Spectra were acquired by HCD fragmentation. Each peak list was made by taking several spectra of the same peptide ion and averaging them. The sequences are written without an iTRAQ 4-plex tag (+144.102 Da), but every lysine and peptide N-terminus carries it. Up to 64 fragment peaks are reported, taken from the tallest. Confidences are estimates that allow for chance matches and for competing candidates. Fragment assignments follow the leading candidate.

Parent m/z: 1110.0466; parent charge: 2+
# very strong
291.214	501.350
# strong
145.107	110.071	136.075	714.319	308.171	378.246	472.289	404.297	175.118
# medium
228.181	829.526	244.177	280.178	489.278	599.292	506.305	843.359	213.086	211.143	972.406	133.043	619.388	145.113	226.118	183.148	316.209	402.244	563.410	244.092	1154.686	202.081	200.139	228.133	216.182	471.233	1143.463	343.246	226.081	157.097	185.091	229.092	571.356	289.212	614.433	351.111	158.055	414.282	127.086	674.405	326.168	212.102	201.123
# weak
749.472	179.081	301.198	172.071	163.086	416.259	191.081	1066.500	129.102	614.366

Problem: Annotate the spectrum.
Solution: immonium Y (136.075), cleaved tag (145.107), int. GN (172.071), int. IP-CO (183.148), int. NI-CO (200.139), int. NS (202.081), int. IP (211.143), int. NI (228.133), int. QD (244.092), a1 (280.178), y1 (291.214), b1 (308.171), y2 (404.297), b2 (471.233), y3 (501.350), b3 (599.292), y4 (614.433), b4 (714.319), b5 (843.359), b6 (972.406), b8 (1143.463)

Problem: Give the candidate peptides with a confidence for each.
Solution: YYQDEEGNFNSNIPIK (almost certain)

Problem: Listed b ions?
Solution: b1, b2, b3, b4, b5, b6 and b8.

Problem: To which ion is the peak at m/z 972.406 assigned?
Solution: m/z 972.406 is labelled b6, which refers to the first 6 residues (YYQDEE), charge 1+.

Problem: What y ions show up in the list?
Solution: y1, y2, y3 and y4.